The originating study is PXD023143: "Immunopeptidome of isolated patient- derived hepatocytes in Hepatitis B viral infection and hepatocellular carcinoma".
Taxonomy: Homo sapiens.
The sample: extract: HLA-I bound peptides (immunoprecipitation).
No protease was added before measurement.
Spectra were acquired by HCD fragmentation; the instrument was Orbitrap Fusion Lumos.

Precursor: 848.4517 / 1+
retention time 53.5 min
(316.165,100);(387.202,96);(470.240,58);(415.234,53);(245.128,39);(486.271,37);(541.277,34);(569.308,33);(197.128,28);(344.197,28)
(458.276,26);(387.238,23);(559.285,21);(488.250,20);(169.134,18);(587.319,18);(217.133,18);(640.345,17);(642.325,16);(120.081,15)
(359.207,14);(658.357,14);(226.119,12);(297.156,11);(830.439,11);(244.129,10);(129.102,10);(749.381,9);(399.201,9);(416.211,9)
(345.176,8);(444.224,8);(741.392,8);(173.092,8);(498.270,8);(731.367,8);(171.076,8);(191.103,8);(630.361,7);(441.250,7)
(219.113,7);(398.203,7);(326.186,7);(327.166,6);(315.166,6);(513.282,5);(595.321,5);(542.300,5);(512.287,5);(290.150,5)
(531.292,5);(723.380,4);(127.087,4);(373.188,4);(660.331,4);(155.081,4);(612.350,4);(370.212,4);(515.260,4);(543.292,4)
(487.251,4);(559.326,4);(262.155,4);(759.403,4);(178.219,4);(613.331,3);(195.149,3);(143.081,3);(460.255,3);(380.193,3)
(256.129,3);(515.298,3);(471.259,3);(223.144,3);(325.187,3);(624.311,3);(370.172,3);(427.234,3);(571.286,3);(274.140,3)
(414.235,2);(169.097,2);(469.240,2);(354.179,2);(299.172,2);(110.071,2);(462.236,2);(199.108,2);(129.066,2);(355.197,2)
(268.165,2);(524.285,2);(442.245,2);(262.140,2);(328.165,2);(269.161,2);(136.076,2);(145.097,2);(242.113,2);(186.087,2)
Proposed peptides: {"VPFAATATA": "high, 99%"}
Theoretical neutral mass: 847.4440 Da; Mass error: +0.5 ppm; Bond coverage: 8 of 8; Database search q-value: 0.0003; Protein match: Muscleblind-like protein 1 (MBNL1, Q9NR56); Protein positions: 360-368
Peak assignments: {"120.081": "immonium F", "169.134": "a2", "173.092": "y2-H2O", "191.103": "y2", "197.128": "b2", "244.129": "y3-H2O", "256.129": "internal TAT-H2O", "262.140": "y3", "274.140": "internal TAT", "290.150": "internal FAA", "315.166": "internal AATA", "316.165": "internal PFA", "344.197": "b3", "345.176": "y4-H2O", "387.202": "internal PFAA", "387.238": "a4", "415.234": "b4", "416.211": "y5-H2O", "458.276": "a5", "486.271": "b5", "487.251": "y6-H2O", "488.250": "internal PFAAT", "559.285": "internal PFAATA", "559.326": "a6", "569.308": "b6-H2O", "587.319": "b6", "630.361": "a7", "640.345": "b7-H2O", "658.357": "b7", "731.367": "y8-H2O", "741.392": "b8-H2O", "749.381": "y8", "759.403": "b8", "830.439": "parent-H2O"}